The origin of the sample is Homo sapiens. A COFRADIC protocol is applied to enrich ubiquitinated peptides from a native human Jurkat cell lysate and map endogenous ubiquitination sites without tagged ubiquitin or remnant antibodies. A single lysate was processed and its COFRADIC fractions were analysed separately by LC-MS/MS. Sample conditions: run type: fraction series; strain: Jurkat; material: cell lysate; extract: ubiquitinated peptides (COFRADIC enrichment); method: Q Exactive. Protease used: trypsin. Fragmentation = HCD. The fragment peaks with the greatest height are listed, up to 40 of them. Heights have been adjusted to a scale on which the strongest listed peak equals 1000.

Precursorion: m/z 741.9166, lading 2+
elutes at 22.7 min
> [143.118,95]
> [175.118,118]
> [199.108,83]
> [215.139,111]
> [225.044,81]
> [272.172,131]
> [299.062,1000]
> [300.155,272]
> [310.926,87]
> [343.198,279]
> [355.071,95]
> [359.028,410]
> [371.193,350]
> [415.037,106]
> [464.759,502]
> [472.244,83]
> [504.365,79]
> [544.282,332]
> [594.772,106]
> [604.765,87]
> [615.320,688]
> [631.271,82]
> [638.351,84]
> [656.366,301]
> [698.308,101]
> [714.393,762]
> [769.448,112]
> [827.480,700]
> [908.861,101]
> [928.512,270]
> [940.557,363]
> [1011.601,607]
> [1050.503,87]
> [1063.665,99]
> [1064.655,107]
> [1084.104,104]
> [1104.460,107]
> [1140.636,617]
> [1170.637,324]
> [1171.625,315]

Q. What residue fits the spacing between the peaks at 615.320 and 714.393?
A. The match is valine (V): gap 99.073, residue mass 99.068.

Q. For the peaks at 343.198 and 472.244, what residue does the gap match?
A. They sit 129.046 apart, and that matches glutamate (E) (residue mass 129.043).

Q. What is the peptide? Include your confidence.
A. [Acetyl]-TAKEALLVANGTPR
Est. probability: 99%

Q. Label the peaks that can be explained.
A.
175.118 y(1)
199.108 internal-TP
272.172 y(2)
343.198 b(3)
472.244 b(4)
544.282 y(5)
615.320 y(6)
638.351 b(6)-H2O
656.366 b(6)
714.393 y(7)
769.448 b(7)
827.480 y(8)
940.557 y(9)
1011.601 y(10)
1140.636 y(11)

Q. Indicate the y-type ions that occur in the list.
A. y1, y2, y5, y6, y7, y8, y9, y10 and y11.

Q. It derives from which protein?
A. Aldehyde dehydrogenase family 16 member A1 (ALDH16A1, Q8IZ83), residues 411 to 424.

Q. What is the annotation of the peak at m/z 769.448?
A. The m/z 769.448 peak is b(7), meaning the first 7 residues (TAKEALL), charge 1+.

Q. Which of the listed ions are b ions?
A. b3, b4, b6 and b7.